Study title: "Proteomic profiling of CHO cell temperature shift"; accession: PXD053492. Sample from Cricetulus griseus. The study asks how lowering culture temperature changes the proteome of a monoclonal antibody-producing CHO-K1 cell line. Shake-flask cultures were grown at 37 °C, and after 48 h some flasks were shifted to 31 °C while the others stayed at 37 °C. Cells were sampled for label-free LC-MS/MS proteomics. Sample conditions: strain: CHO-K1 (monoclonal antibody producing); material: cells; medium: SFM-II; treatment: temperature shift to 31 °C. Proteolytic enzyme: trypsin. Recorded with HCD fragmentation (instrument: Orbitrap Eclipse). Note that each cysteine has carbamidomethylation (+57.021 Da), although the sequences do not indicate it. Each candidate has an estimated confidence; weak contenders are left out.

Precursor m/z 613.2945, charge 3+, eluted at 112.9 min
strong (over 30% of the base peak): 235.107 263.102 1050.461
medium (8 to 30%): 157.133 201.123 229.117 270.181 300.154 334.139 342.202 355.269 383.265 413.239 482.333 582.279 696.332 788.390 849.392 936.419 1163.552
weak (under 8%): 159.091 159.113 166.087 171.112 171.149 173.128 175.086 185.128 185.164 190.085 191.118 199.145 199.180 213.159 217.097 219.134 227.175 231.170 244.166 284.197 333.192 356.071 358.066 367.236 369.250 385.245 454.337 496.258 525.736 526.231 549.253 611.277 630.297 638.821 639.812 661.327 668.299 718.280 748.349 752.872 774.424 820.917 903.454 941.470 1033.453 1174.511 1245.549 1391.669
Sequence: DFAIDIINSTHDYWK, probability 99%
Modifications: none; Molecular formula: C85H120N20O26; Monoisotopic mass: 1836.8683 Da; Share of listed intensity explained: 69%; Cleavages seen: 12 of 14; Observed mass: 1836.862 Da; Residues the ladder does not order: D1-F2, W14-K15
Labelled peaks: 157.13 int. AI-CO, 159.09 imm(W), 185.13 int. AI, 199.18 int. II-CO, 201.12 int. ID-CO, 227.18 int. II, 229.12 int. ID, 235.11 a2, 263.10 b2, 300.15 int. AID, 333.19 y2, 334.14 b3, 342.20 int. IDI, 413.24 int. AIDI, 496.26 y3, 525.74 y8++, 582.28 y9++, 611.28 y4, 630.30 y10-NH3++, 638.82 y10++, 696.33 y11++, 748.35 y5, 752.87 y12++, 788.39 y13++, 849.39 y6, 936.42 y7, 1033.45 y8-NH3, 1050.46 y8, 1163.55 y9, 1391.67 y11